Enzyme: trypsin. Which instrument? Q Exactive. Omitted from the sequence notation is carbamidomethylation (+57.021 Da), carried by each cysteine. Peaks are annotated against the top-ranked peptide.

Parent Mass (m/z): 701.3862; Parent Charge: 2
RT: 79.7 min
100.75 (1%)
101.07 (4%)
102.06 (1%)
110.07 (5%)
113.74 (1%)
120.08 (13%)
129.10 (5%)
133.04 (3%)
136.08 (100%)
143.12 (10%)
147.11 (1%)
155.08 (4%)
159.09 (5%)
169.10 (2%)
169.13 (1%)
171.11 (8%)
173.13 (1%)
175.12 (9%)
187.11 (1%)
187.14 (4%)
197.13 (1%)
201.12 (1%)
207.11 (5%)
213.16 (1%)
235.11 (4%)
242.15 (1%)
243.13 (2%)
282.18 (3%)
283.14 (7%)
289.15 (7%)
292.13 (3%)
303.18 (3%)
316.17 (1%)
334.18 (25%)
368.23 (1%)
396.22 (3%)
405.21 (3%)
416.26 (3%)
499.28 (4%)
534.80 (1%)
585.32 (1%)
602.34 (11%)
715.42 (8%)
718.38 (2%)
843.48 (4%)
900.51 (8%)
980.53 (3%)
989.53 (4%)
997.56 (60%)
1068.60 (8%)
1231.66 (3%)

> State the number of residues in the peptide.
12 residues.

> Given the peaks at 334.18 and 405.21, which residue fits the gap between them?
The gap is 71.03, which matches alanine (A), residue mass 71.04.

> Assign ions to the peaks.
175.12: y1+ +R
303.18: y2+ +Q
416.26: y3+ +L
602.34: y4+ +W
715.42: y5+ +L
843.48: y6+ +Q
900.51: y7+ +G
997.56: y8+ +P
499.28: y8++
1068.60: y9+ +A
534.80: y9++
1231.66: y10+ +Y
171.11: b2+ +GL
334.18: b3+ +Y
405.21: b4+ +A
585.32: y4-NH3+
980.53: y8-NH3+
316.17: b3-H2O+
143.12: a2+
155.08: int PG
169.10: int AP
207.11: int YA-CO
235.11: int YA
242.15: int QL
283.14: int PGQ
396.22: int PGQL
101.07: immonium Q
136.08: immonium Y
159.09: immonium W

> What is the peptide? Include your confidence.
#1 GLYAPGQLWLQR	near certain, 99%

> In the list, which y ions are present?
y1, y2, y3, y4, y5, y6, y7, y8, y9 and y10.

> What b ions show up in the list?
b2, b3 and b4.

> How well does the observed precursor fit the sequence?
Computed m/z 701.3855, giving +1.0 ppm error.